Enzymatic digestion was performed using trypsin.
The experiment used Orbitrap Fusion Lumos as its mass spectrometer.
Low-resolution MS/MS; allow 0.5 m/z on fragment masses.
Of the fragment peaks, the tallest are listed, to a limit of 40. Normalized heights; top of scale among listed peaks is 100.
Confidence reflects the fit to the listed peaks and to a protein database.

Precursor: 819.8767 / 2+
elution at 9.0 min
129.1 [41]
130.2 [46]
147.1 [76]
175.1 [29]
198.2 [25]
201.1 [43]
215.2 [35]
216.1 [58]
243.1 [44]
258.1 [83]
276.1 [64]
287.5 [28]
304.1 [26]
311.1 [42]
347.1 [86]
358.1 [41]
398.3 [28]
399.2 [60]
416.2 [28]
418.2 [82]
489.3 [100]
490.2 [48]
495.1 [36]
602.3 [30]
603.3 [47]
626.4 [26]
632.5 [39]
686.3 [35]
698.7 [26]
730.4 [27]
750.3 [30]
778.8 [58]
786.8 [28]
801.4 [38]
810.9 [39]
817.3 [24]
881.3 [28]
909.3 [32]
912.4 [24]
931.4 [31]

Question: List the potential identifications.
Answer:
  QSAEVENMM[Oxidation]ISVER [good, 85%]
  QSAEVENM[Oxidation]MISVER [speculative, 15%]
These differ only in where the modification sits.

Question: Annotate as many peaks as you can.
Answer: [(175.1, "y1+"), (304.1, "y2+"), (603.3, "y5+"), (750.3, "y6+"), (881.3, "y7+"), (216.1, "b2+"), (416.2, "b4+"), (198.2, "b2-H2O+"), (398.3, "b4-H2O+"), (399.2, "b4-NH3+"), (626.4, "b6-H2O+"), (810.9, "prec-H2O++")]

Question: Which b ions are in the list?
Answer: b2 and b4.

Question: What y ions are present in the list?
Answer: y1, y2, y5, y6 and y7.